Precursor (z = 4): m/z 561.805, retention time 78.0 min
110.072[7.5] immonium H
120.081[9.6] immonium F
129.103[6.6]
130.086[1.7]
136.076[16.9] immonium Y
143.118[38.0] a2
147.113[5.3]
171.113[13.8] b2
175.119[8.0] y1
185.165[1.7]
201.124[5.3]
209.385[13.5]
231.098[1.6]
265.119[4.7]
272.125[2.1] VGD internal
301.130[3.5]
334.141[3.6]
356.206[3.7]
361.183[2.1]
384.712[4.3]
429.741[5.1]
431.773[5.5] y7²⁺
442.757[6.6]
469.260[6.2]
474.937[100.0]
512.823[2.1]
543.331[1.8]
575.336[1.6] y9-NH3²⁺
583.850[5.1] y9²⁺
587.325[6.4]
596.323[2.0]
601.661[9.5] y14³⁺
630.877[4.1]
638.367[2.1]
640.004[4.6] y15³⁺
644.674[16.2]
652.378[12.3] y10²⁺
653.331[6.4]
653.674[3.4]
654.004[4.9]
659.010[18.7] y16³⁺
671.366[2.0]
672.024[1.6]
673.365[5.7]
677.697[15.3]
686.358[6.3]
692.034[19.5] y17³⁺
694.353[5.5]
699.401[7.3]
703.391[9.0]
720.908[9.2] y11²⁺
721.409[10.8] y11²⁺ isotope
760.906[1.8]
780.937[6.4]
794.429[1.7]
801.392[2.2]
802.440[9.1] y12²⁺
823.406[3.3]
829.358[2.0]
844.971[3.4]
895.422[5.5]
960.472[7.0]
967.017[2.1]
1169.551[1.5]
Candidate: AVVGDAQYHHFR[Deamidated]HRLPLAR
Confidence: 0.95
Modified residues: citrullination on R12
Calculated monoisotopic mass: 2243.1824 Da
From protein: Galectin-7 (LGALS7, P47929)
Position in protein: 100-118
Observed mass: 2243.191 Da

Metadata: Species sampled: Homo sapiens. Saliva lysed in guanidine/TCEP/chloroacetamide, heated, sonicated, digested with LysC and trypsin, C18 Sep-Pak desalted; 2 h nano-LC on 50 cm C18 column, Q Exactive HF, positive mode, top12 DDA HCD. Experimental condition: material: stimulated saliva; extract: LysC and trypsin digest; method: nano-LC C18 reversed phase, Q Exactive HF, top12 DDA HCD. Protein digestion was performed with trypsin. MS2 fragmentation method: HCD.